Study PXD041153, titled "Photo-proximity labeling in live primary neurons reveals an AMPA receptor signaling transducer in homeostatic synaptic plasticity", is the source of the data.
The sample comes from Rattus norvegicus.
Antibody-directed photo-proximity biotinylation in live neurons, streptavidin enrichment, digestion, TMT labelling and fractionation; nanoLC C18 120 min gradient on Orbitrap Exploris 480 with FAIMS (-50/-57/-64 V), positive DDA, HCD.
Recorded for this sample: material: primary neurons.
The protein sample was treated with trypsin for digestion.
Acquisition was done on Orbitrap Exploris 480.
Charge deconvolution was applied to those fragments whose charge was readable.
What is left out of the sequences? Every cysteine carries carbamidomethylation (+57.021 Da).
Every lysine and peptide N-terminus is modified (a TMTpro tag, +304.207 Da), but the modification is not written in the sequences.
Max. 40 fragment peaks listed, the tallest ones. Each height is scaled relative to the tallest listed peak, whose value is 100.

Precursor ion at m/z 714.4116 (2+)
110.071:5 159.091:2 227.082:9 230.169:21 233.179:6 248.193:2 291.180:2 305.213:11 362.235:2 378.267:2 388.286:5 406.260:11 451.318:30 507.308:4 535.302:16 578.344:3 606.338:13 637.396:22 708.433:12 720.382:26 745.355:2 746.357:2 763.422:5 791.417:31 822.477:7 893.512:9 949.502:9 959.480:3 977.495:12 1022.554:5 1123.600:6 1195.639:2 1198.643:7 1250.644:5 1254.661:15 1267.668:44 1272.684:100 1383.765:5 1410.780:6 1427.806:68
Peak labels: [(159.091, "imm(W)"), (305.213, "intact tag"), (378.267, "a1"), (406.260, "b1"), (451.318, "y1"), (507.308, "a2"), (535.302, "b2"), (578.344, "a3"), (606.338, "b3"), (637.396, "y2"), (708.433, "y3"), (720.382, "b4"), (763.422, "a5"), (791.417, "b5"), (822.477, "y4"), (893.512, "y5"), (949.502, "a6"), (959.480, "b6-H2O"), (977.495, "b6"), (1022.554, "y6"), (1427.806, "p")]
Rank 1: TEANAWK
Confidence: confident
Formula: C52[13C]14H104N12[15N]4O18
Calculated mass: 1426.8066 Da
Precursor mass error: +1.5 ppm
Cleavages seen: 6 of 6
Species: Streptomyces avidinii
Measured neutral mass: 1426.809 Da
Termini: one end was not made by the enzyme
Stretches of unproven order: none